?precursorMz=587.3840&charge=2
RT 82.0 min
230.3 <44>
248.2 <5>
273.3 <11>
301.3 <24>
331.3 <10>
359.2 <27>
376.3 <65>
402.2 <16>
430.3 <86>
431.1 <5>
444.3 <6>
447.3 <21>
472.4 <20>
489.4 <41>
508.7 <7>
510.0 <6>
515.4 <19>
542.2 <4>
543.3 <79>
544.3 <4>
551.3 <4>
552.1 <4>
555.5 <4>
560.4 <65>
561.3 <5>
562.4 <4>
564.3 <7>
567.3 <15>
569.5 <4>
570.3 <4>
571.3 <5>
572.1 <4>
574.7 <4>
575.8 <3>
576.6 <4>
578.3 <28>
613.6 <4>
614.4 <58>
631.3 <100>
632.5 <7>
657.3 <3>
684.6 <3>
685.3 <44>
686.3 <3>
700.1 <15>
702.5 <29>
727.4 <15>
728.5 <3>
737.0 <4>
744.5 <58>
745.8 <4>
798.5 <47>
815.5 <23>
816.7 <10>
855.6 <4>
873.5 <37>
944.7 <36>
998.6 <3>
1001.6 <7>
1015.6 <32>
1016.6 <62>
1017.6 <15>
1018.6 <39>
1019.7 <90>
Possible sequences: {"(+229.16)-EALAALK(+229.16)": "99%"}
Modifications: a TMT 6/10/11-plex tag on the N-terminus and a TMT 6/10/11-plex tag on K7; Chemical formula: C48[13C]8H98N10[15N]2O14; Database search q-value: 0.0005; Measured neutral mass: 1172.753 Da; Order not shown by the fragments: none
What each peak is:
a1: 331.3
b1: 359.2
y1: 376.3
a2: 402.2
b2: 430.3
b2 isotope: 431.1
y2-NH3: 472.4
y2: 489.4
a3: 515.4
b3: 543.3
b3 isotope: 544.3
y3: 560.4
y3 isotope: 561.3
precursor-H2O^2: 578.3
b4: 614.4
y4: 631.3
y4 isotope: 632.5
b5: 685.3
b5 isotope: 686.3
y5-NH3: 727.4
y5-NH3 isotope: 728.5
y5: 744.5
b6: 798.5
y6: 815.5
y6 isotope: 816.7

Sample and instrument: Source species: Paratrimastix pyriformis. Proteins were proteolysed with trypsin. MS instrument: Orbitrap Fusion | fragmentation: CID. MS2 resolution: low (0.5 m/z tolerance).